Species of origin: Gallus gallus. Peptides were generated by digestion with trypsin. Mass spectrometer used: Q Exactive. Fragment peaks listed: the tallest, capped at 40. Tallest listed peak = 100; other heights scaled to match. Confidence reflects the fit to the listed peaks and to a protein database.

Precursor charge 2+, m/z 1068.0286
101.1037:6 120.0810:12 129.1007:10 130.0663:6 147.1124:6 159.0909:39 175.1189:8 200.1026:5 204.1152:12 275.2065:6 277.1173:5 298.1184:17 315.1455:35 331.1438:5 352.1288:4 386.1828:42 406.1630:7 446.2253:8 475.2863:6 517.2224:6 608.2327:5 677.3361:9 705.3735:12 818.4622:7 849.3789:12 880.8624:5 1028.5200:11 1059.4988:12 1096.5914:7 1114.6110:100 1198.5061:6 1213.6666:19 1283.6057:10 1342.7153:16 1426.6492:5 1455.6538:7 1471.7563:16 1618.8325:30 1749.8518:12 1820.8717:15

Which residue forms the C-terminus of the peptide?
Lysine, i.e. K.

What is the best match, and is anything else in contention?
WQAMFEEVPAQLTEAEKK
Match confidence: secure
Competing matches: none in contention

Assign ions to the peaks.
m/z 147.11: y1 +K
m/z 275.21: y2 +K
m/z 475.29: y4 +AE
m/z 705.37: y6 +TE
m/z 818.46: y7 +L
m/z 1114.61: y10 +PAQ
m/z 1213.67: y11 +V
m/z 1342.72: y12 +E
m/z 1471.76: y13 +E
m/z 1618.83: y14 +F
m/z 1749.85: y15 +M
m/z 315.15: b2 +WQ
m/z 386.18: b3 +A
m/z 517.22: b4 +M
m/z 129.10: y1-H2O
m/z 1096.59: y10-H2O
m/z 298.12: b2-NH3
m/z 1059.50: prec-NH3++
m/z 200.10: internal QA
m/z 277.12: internal FE
m/z 331.14: internal QAM
m/z 406.16: internal FEE
m/z 120.08: imm(F)
m/z 159.09: imm(W)

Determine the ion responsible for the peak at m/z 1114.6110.
The peak at m/z 1114.6110 is the ion y10, which here means the last 10 residues (PAQLTEAEKK), charge 1+.

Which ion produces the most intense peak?
The signal at m/z 1114.6110 corresponds to y10, namely the last 10 residues (PAQLTEAEKK), charge 1+.

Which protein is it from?
Bifunctional purine biosynthesis protein ATIC (ATIC, P31335), residues 509 to 526 (not unique: other genes encoding it, 1).

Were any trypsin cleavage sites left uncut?
The missed-cleavage count is 1, with no cut after K17.